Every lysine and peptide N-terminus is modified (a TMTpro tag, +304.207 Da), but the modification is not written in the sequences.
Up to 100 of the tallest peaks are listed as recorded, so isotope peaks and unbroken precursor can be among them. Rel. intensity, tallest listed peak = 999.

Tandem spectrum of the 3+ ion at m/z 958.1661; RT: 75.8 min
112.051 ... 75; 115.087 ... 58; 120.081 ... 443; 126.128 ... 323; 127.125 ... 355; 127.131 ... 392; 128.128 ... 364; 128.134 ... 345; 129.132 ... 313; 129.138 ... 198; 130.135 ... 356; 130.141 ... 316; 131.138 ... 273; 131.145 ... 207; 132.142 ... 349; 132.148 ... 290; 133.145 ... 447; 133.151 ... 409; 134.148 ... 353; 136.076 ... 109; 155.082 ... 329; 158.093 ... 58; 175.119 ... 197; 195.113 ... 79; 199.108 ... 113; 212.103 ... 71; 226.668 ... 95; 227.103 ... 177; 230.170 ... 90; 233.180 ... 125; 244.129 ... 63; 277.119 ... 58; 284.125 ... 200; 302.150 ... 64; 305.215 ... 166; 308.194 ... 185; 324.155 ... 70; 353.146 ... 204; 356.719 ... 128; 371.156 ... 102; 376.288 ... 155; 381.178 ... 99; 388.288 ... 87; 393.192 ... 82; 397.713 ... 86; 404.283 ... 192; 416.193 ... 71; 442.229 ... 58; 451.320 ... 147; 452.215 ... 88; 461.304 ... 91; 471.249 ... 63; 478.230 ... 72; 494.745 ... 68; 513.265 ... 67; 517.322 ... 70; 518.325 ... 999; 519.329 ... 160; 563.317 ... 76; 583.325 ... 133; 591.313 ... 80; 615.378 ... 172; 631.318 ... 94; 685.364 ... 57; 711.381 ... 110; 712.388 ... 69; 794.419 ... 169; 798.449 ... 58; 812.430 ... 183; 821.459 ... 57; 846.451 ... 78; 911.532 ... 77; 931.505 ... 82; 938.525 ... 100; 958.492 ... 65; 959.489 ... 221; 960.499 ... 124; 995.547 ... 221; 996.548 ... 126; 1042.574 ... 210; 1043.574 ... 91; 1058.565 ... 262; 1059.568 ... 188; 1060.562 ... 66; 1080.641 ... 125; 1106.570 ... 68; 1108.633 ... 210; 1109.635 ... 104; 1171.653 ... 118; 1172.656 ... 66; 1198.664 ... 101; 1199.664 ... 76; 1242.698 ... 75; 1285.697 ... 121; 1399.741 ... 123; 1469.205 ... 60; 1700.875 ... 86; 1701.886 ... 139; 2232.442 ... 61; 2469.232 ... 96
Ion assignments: imm. F = 120.081 | reporter ion = 126.128 | reporter ion = 127.125 | reporter ion = 127.131 | reporter ion = 128.128 | reporter ion = 128.134 | reporter ion = 129.132 | reporter ion = 129.138 | reporter ion = 130.135 | reporter ion = 130.141 | reporter ion = 131.138 | reporter ion = 131.145 | reporter ion = 132.142 | reporter ion = 132.148 | reporter ion = 133.145 | reporter ion = 133.151 | reporter ion = 134.148 | y1-NH3 = 158.093 | y1 = 175.119 | int GGP = 212.103 | int SGV = 244.129 | int PEG = 284.125 | int PGF = 302.150 | cleaved tag = 305.215 | int PPE = 324.155 | a1 = 376.288 | int PPEG = 381.178 | b1 = 404.283 | int PGFN = 416.193 | b2 = 461.304 | int PPPEG = 478.230 | b3 = 518.325 | b3+i = 519.329 | int PPPEGL = 591.313 | b4 = 615.378 | y7 = 846.451 | b7 = 938.525 | b8 = 995.547 | b8+i = 996.548 | y9-CH4SO = 1042.574 | y9-CH4SO+i = 1043.574 | a9 = 1080.641 | y9 = 1106.570 | b9 = 1108.633 | b9+i = 1109.635 | y11-CH4SO = 1198.664 | y11-CH4SO+i = 1199.664 | y12-CH4SO = 1285.697 | y13-CH4SO = 1399.741 | y16-CH4SO = 1700.875 | y16-CH4SO+i = 1701.886 | y24 = 2469.232
Proposed peptide: VGGPPPEGLPGFNSGVM[Oxidation]LLNLEAMR
ID confidence: about even
Lower-ranked matches: VGGPPPEGLPGFNSGVMLLNLEAM[Oxidation]R [about even]
Protein match: Xyloside xylosyltransferase 1 (XXYLT1, Q8NBI6) | Organism: Homo sapiens

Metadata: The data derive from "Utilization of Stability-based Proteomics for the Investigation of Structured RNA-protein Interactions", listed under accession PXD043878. The sample was prepared from Homo sapiens. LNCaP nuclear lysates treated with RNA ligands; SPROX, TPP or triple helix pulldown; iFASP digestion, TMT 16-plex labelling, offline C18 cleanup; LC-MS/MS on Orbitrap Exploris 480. Recorded for this sample: strain: LNCaP; material: nuclear lysate. The protein sample was treated with trypsin for digestion. Instrument and fragmentation method: Orbitrap Exploris 480, HCD.